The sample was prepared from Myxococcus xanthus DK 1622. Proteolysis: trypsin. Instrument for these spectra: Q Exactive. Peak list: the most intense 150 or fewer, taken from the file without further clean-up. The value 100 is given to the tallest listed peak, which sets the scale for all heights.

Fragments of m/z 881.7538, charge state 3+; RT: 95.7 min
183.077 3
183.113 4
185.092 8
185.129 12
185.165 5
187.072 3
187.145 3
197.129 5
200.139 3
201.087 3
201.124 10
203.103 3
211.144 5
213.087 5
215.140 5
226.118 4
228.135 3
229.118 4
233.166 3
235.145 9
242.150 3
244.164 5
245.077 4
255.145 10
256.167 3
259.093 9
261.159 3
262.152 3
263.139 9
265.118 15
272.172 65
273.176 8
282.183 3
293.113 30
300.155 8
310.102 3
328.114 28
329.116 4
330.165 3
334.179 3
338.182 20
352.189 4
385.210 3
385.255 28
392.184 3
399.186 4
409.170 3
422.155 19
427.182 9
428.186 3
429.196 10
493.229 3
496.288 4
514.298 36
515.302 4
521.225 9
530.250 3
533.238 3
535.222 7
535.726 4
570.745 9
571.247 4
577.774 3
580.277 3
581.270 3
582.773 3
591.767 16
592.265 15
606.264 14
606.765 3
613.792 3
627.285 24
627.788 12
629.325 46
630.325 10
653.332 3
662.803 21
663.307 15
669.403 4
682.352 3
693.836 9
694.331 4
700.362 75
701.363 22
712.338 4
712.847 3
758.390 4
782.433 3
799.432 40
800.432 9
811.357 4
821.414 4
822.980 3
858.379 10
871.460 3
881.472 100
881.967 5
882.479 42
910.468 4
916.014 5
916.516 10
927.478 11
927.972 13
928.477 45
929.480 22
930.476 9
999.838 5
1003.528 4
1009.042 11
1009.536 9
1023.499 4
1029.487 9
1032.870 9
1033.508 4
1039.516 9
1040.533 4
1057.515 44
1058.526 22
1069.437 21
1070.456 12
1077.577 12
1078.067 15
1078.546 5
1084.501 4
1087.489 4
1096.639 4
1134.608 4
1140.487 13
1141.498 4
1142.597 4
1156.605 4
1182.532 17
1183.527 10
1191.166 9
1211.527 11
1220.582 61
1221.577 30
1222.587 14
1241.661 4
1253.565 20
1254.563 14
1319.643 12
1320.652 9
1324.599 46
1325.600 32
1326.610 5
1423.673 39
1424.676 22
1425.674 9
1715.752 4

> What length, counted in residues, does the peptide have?
It contains 24 residues.

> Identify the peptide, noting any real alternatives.
1. LADETGSHEELAAVYEEVADELPR | very strong, 99%

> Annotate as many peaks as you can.
b2 (185.13), AD internal (187.07), EV-CO internal (201.12), LP internal (211.14), EV internal (229.12), VY-CO internal (235.15), AAV internal (242.15), DE internal (245.08), y2-NH3 (255.15), LAA internal (256.17), EE internal (259.09), VY internal (263.14), YE-CO internal (265.12), y2 (272.17), y2 isotope (273.18), YE internal (293.11), b3 (300.16), ELAA internal (385.21), y3 (385.26), VYE internal (392.18), YEE internal (422.16), b4 (429.20), y4-H2O (496.29), y4 (514.30), y4 isotope (515.30), VYEE internal (521.23), b5 (530.25), b10 2+ (535.22), b10 2+ isotope (535.73), b11 2+ (591.77), b11 2+ isotope (592.27), b12 2+ (627.29), b12 2+ isotope (627.79), y5 (629.33), y5 isotope (630.33), b13 2+ (662.80), b13 2+ isotope (663.31), y6-H2O (682.35), y6 (700.36), y6 isotope (701.36), b14 2+ (712.34), y7 (799.43), y7 isotope (800.43), b8 (811.36), y8-H2O (910.47), y8 (928.48), y8 isotope (929.48), y8 2nd isotope (930.48), y9 (1057.52), y9 isotope (1058.53), b10 (1069.44), b11 (1182.53), b11 isotope (1183.53), y10 (1220.58), y10 isotope (1221.58), y10 2nd isotope (1222.59), b12 (1253.57), b12 isotope (1254.56), y11 (1319.64), y11 isotope (1320.65), b13 (1324.60), b13 isotope (1325.60), b13 2nd isotope (1326.61), b14 (1423.67), b14 isotope (1424.68), b14 2nd isotope (1425.67)

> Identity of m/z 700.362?
The ion observed at m/z 700.362 is y6. It represents the last 6 residues (ADELPR), charge 1+.